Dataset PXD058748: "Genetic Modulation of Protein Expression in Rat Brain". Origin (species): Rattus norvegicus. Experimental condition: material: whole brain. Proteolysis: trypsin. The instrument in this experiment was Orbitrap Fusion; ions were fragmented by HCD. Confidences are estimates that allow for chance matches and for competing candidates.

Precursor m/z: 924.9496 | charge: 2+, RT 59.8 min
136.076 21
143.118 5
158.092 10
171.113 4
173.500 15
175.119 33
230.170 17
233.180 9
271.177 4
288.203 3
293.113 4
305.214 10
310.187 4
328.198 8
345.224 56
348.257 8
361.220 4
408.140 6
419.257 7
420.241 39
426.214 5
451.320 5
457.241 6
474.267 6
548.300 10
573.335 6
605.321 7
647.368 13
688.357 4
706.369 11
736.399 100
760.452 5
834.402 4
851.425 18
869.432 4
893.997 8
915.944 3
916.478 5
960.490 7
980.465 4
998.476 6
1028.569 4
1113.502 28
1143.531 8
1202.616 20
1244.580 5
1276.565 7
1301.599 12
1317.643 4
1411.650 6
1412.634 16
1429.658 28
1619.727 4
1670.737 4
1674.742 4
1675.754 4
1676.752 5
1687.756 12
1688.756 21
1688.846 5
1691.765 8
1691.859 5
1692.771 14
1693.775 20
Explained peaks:
y6: 736.399
y3: 345.224
b1: 420.241
y1: 175.119
b7: 1113.502
y12: 1429.658
Imm-Y: 136.076
y7: 851.425
y12-NH3: 1412.634
y11: 1301.599
b4: 706.369
b2: 548.300
cleaved tag: 305.214
y1-NH3: 158.092
y9: 1143.531
y3-NH3: 328.198
b3: 605.321
b8: 1276.565
b6: 998.476
y4: 474.267
y12-H2O: 1411.650
y5: 573.335
y4-NH3: 457.241
YED internal: 408.140
y10: 1244.580
y7++: 426.214
GL-CO internal: 143.118
y8: 980.465
y2-NH3: 271.177
b5: 869.432
b4-H2O: 688.357
GL internal: 171.113
y7-NH3: 834.402
YE internal: 293.113
y2: 288.203
parent-H2O++: 915.944
Assignment: [TMTpro]-DQGTYEDYVEGLR, 0.99
Mods: a TMTpro tag on the N-terminus
Molecular formula: C74[13C]7H122N18[15N]2O29
Calculated mass: 1847.8862 Da
Precursor error: -0.8 ppm
Share of listed intensity explained: 68%
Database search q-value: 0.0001
Observed mass: 1847.885 Da
Residues the ladder does not order: none